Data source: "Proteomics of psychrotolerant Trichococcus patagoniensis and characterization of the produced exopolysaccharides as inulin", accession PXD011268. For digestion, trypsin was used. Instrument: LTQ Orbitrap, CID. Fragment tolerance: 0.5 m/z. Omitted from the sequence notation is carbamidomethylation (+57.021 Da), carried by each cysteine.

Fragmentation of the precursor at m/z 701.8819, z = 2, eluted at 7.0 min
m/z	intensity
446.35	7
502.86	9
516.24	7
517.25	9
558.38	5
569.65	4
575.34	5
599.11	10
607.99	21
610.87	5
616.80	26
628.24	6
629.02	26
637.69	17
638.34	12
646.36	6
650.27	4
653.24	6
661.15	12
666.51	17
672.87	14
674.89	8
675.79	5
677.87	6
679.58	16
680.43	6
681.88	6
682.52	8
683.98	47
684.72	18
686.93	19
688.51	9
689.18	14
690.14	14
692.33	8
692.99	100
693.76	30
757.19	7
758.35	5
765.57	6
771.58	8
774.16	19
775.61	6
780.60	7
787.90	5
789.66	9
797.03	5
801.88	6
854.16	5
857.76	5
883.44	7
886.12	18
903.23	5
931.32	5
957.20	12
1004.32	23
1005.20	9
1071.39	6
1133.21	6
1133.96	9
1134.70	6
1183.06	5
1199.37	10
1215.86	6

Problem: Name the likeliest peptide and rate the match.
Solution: AVVETEKEANKGK
P(correct): 99%

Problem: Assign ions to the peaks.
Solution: [(774.16, "y7"), (903.23, "y8 +E"), (1004.32, "y9 +T"), (616.80, "y11^2 +VE"), (629.02, "b6"), (886.12, "b8 +KE"), (957.20, "b9 +A"), (1071.39, "b10 +N"), (1199.37, "b11 +K"), (692.99, "precursor-H2O^2"), (1005.20, "y9 M+1")]

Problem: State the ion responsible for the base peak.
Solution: At m/z 692.99: precursor-H2O^2, corresponding to the whole peptide after loss of water.

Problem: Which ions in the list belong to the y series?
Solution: y7, y8, y9 and y11.

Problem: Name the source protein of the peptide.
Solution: SSU ribosomal protein S1P (C8U37_10772, A0A2T5ILJ9), residues 191 to 203.